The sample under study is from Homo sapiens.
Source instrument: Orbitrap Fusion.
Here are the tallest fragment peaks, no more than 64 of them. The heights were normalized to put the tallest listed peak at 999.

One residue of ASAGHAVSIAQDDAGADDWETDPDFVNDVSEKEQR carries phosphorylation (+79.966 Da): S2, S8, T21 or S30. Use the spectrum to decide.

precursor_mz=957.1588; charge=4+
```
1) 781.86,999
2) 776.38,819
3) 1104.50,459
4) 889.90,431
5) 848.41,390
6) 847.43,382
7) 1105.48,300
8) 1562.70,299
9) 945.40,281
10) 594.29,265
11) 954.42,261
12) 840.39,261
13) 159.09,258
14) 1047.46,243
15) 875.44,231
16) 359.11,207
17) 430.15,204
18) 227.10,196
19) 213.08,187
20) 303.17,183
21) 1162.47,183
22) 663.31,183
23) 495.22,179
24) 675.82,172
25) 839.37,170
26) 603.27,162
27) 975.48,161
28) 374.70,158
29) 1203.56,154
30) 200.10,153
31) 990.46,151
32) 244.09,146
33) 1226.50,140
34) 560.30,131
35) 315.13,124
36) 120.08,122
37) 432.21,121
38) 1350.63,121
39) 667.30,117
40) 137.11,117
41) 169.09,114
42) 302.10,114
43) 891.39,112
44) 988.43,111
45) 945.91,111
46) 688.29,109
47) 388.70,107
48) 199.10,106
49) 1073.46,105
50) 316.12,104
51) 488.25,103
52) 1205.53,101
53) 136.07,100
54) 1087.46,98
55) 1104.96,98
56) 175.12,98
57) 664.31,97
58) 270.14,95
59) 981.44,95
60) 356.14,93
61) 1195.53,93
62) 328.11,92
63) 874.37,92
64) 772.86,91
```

Assigned site S8: ASAGHAVS[+79.9663]IAQDDAGADDWETDPDFVNDVSEKEQR. Ion(s) b6 at 495.22 and b7 at 594.29: match for S8, no match for S2. The ion evidence from y15^2 at 889.90, y16^2 at 954.42 and y17^2 at 1047.46 matches a modified S8 and not a modification on T21. On the basis of y13^2 at 781.86, y15^2 at 889.90 and y9 at 1104.50, the site that fits is S8, not S30.

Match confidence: very strong
Fragment ions:
| m/z | ion |
|---|---|
| 175.12 | y1 +R |
| 303.17 | y2 +Q |
| 432.21 | y3 +E |
| 560.30 | y4 +K |
| 776.38 | y6 +SE |
| 388.70 | y6^2 |
| 875.44 | y7 +V |
| 990.46 | y8 +D |
| 1104.50 | y9 +N |
| 1203.56 | y10 +V |
| 1350.63 | y11 +F |
| 675.82 | y11^2 |
| 1562.70 | y13 +PD |
| 781.86 | y13^2 |
| 839.37 | y14^2 +D |
| 889.90 | y15^2 +T |
| 954.42 | y16^2 +E |
| 1047.46 | y17^2 +W |
| 1104.96 | y18^2 +D |
| 1162.47 | y19^2 +D |
| 1226.50 | y21^2 +GA |
| 495.22 | b6 |
| 594.29 | b7 +V |
| 874.37 | b9 +S[+79.9663]I |
| 945.40 | b10 +A |
| 1073.46 | b11 +Q |
| 1087.46 | y9-NH3 |
| 772.86 | y13-H2O^2 |
| 945.91 | y16-NH3^2 |
| 663.31 | b8-H3PO4 |
| 847.43 | b10-H3PO4 |
| 975.48 | b11-H3PO4 |
| 488.25 | b11-H3PO4^2 |
| 1205.53 | b13-H3PO4 |
| 603.27 | b13-H3PO4^2 |
| 667.30 | b15-H3PO4^2 |
| 200.10 | int AQ |
| 213.08 | int DP |
| 244.09 | int QD |
| 302.10 | int DDA |
| 315.13 | int AQD |
| 316.12 | int WE |
| 328.11 | int DPD |
| 359.11 | int QDD |
| 430.15 | int AQDD |
| 688.29 | int PDFVND |
| 120.08 | immonium F |
| 159.09 | immonium W |
| 664.31 | b8-H3PO4+i |